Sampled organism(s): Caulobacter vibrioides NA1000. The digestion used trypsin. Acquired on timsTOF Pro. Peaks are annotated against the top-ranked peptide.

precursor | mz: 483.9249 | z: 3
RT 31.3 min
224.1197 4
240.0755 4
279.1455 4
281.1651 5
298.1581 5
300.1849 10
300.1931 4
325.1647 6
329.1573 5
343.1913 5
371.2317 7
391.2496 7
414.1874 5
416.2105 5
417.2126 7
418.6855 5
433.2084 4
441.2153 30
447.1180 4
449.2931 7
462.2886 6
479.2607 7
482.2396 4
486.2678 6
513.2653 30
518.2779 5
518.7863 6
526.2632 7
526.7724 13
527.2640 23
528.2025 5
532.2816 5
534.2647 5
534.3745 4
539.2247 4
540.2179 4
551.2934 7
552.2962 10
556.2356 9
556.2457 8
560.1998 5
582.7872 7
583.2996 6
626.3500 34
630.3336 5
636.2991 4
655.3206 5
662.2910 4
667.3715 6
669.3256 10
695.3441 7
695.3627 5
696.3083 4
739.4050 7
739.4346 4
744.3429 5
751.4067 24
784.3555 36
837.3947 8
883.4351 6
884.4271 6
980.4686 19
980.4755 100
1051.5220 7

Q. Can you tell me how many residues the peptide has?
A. 13 residues in total.

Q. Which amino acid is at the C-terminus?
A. Glutamate, E.

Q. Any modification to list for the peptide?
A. Modifications to report: none.

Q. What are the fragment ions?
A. y3 +HRE (441.2153), y4 +D (556.2457), y5 +L (669.3256), y6 +D (784.3555), y7 +V (883.4351), y8 +P (980.4755), y9 +A (1051.5220), y9(2+) (526.2632), y4-NH3 (539.2247), y7-H2O(2+) (433.2084), y8-NH3(2+) (482.2396), int(SVI) (300.1931)

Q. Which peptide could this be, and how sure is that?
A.
* VSVIAPVDLDHRE | firm, 99%

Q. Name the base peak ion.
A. The ion at m/z 980.4755 is y8, corresponding to the last 8 residues (PVDLDHRE), charge 1+.

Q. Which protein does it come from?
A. Dihydrofolate synthase/folylpolyglutamate synthase (CCNA_03655, A0A0H3CDY1), residues 159 to 171.

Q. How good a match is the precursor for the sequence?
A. The mass error is -6.5 ppm, as the calculated m/z is 483.9281.

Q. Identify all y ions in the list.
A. y3, y4, y5, y6, y7, y8 and y9.